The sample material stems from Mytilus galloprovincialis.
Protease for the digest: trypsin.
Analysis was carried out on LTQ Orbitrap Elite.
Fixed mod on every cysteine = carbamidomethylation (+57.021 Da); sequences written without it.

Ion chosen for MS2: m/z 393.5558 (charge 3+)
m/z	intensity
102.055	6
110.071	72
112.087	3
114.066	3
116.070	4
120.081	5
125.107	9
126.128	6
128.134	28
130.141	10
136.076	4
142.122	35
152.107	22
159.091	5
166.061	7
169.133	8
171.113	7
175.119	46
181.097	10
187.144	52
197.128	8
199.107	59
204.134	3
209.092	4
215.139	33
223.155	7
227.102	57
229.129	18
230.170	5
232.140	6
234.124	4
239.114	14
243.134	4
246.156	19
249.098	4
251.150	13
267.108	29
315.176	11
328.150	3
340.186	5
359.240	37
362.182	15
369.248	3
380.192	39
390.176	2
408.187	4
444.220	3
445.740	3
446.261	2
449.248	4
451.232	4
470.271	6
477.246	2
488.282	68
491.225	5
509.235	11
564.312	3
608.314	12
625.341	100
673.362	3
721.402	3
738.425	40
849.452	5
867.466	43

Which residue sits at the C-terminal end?
R = arginine.

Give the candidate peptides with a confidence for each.
LTPEIHEIAR
How sure: almost certain

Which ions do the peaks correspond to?
175.119: y1+, 246.156: y2+, 359.240: y3+, 488.282: y4+, 625.341: y5+, 738.425: y6+, 867.466: y7+, 215.139: b2+, 229.129: y2-NH3+, 470.271: y4-H2O+, 608.314: y5-NH3+, 721.402: y6-NH3+, 849.452: y7-H2O+, 197.128: b2-H2O+, 673.362: b6-H2O+, 187.144: a2+, 171.113: int(TP-CO), 181.097: int(TP-H2O), 199.107: int(TP), 209.092: int(PE-H2O), 223.155: int(IH-CO), 227.102: int(PE), 239.114: int(HE-CO), 243.134: int(EI), 249.098: int(HE-H2O), 251.150: int(IH), 267.108: int(HE), 328.150: int(TPE), 340.186: int(PEI), 362.182: int(EIH-H2O), 380.192: int(EIH), 451.232: int(HEIA), 477.246: int(PEIH), 509.235: int(EIHE), 102.055: imm. E, 110.071: imm. H, 112.087: imm. R-NH3

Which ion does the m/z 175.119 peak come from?
What appears at m/z 175.119 is y1+, namely the last residue (R), charge 1+.

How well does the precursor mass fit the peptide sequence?
The deviation from the calculated m/z of 393.5558 is 0.0 ppm.